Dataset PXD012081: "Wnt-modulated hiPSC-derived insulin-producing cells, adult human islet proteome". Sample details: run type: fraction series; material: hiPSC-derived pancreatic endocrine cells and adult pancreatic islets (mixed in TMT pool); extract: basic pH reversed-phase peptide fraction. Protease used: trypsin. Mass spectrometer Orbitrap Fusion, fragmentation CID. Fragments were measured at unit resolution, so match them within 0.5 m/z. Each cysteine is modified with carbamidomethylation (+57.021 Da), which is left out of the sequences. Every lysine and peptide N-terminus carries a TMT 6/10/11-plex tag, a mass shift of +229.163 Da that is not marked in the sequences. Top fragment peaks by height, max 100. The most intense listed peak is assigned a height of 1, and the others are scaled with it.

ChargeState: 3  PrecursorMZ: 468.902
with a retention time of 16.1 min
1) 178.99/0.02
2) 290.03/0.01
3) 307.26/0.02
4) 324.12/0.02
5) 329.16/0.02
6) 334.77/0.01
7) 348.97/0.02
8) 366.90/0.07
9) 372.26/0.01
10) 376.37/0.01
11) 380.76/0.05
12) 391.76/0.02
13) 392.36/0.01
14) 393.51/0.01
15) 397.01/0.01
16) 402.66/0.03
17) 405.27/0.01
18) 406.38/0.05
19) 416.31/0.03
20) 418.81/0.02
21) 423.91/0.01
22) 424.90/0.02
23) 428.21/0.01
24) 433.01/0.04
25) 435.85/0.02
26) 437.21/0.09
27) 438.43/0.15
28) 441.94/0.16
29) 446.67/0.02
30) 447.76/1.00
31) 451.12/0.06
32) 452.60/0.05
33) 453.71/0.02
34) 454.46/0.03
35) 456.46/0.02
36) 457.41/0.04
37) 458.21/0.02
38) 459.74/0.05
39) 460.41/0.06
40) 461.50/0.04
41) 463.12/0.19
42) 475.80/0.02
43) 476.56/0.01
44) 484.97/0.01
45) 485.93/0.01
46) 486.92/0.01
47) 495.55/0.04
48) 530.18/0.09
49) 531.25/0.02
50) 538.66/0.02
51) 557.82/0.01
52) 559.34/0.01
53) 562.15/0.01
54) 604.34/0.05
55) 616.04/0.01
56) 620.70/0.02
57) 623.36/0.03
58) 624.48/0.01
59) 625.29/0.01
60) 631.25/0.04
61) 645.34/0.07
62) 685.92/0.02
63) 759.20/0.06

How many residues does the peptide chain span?
10 residues long.

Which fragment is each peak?
y4: 416.31
y6: 645.34
y7(2+): 391.76
b3: 623.36
b5(2+): 438.43
prec-18(3+): 463.12
b3 isotope: 624.48

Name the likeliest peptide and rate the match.
VFM(+15.99)HDNSPGR (99%)

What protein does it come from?
Serine/threonine-protein kinase mTOR (MTOR, P42345), residues 1081 to 1090.

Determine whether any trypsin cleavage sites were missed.
No.